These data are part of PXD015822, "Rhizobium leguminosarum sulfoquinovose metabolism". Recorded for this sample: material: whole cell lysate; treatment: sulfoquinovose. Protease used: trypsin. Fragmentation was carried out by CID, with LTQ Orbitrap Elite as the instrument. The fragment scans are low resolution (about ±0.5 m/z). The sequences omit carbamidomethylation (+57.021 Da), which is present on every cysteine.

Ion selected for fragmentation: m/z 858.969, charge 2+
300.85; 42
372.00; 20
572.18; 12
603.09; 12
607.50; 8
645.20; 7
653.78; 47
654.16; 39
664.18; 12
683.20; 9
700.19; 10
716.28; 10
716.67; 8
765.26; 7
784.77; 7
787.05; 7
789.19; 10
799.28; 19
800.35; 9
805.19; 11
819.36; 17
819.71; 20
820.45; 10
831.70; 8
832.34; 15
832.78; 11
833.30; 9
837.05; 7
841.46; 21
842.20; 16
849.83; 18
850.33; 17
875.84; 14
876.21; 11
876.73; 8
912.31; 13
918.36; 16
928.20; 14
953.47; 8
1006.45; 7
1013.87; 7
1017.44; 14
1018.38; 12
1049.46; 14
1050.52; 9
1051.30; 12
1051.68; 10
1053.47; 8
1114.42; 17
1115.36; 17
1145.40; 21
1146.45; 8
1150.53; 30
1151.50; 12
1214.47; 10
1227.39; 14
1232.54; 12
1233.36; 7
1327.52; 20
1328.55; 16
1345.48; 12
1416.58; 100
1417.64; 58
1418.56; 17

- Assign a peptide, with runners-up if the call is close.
    [Gln->pyro-Glu]-QALDGVTHLVQSIAPGK | 0.99

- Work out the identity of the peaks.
    1416.58 b14
  1417.64 b14 iso1
  653.78 y13++
  300.85 y3
  1150.53 y11
  1145.40 b11
  1327.52 b13-H2O
  372.00 y4
  799.28 y8
  849.83 precursor-H2O++
  918.36 b9
  1049.46 y10
  1017.44 b10
  912.31 y9
  572.18 y6
  1232.54 b12 or y12-NH3
  1151.50 y11 iso1
  1345.48 b13
  805.19 b8
  700.19 y7
  1214.47 b12-H2O
  1050.52 y10 iso1
  800.35 y8 iso1
  683.20 y7-NH3
  1146.45 b11 iso1